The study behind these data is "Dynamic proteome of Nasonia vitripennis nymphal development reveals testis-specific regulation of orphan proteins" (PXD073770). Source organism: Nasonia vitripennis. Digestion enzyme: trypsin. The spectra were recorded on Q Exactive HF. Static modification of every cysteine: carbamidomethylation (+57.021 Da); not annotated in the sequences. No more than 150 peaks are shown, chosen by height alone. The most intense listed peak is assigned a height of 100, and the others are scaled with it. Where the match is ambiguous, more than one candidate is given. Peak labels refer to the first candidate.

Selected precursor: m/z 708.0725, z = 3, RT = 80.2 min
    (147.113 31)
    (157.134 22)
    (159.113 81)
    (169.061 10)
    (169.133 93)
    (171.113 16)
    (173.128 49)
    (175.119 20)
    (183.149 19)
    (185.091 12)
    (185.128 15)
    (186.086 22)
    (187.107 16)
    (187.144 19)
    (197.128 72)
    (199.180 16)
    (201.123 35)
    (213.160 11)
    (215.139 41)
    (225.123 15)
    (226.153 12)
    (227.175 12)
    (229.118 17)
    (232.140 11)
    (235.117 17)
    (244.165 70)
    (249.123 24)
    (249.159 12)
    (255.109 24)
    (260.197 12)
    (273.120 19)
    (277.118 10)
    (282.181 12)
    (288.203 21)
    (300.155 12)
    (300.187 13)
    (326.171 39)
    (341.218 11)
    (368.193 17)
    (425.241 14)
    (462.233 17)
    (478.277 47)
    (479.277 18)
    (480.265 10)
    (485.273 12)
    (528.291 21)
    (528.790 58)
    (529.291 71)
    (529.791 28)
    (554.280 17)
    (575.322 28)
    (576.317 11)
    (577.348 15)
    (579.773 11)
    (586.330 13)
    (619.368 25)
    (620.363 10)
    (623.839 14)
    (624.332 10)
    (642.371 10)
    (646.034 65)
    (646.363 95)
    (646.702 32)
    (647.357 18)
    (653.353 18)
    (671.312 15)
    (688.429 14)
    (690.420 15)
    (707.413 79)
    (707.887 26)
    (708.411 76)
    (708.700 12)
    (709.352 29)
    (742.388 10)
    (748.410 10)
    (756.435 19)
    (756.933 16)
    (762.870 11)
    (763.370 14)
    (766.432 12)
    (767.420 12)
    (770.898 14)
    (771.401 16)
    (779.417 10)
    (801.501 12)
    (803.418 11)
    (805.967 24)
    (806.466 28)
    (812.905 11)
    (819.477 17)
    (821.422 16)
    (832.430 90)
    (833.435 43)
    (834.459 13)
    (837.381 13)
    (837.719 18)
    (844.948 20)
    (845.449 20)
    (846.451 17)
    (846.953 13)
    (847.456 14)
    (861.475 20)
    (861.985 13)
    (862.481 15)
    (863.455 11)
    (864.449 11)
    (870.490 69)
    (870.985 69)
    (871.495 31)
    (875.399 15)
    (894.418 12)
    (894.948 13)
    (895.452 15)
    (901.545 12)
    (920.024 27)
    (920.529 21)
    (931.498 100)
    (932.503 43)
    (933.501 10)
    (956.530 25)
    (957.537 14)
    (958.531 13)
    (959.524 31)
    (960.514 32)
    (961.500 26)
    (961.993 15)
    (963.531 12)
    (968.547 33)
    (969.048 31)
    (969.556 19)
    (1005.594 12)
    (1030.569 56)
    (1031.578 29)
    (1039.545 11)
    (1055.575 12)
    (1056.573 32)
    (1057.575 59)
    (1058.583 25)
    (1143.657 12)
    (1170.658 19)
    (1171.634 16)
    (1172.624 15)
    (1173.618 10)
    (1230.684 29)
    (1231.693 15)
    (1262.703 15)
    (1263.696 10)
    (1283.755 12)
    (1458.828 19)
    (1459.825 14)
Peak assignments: 147.113 = y1, 244.165 = y2, 478.277 = y4, 577.348 = y5, 690.420 = y6, 819.477 = y7, 956.530 = y8, 1057.575 = y9, 529.291 = y9 2+, 1170.658 = y10, 1283.755 = y11, 642.371 = y11 2+, 756.435 = y13 2+, 805.967 = y14 2+, 870.490 = y15 2+, 920.024 = y16 2+, 968.547 = y17 2+, 646.034 = y17 3+, 187.107 = b2, 226.153 = y2-H2O, 861.475 = y15-H2O 2+, 159.113 = a2, 326.171 = int(PVE), 425.241 = int(VPVE), 554.280 = int(PVEVE), 653.353 = int(PVEVEV), 479.277 = y4 M+1, 529.791 = y9 2+ M+1, 646.363 = y17 3+ M+1, 646.702 = y17 3+ M+2, 756.933 = y13 2+ M+1, 806.466 = y14 2+ M+1, 870.985 = y15 2+ M+1, 920.529 = y16 2+ M+1, 957.537 = y8 M+1, 969.048 = y17 2+ M+1, 969.556 = y17 2+ M+2, 1058.583 = y9 M+1
Leading candidate: SVPVEVEVLLTHELVPHPK
Chance of being right: 90%
Monoisotopic mass: 2121.1834 Da; Mass error: +5.8 ppm; Explained intensity: 34%; Bond coverage: 15 of 18; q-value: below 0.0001; Source protein: Dolichyl-diphosphooligosaccharide--protein glycosyltransferase subunit 1 (100116460, A0A7M7J4Z7); Location: 121-139; Taxon: Nasonia vitripennis; Neutral mass: 2121.196 Da; Order taken from the database: S1-V2, E7-V8, P16-H17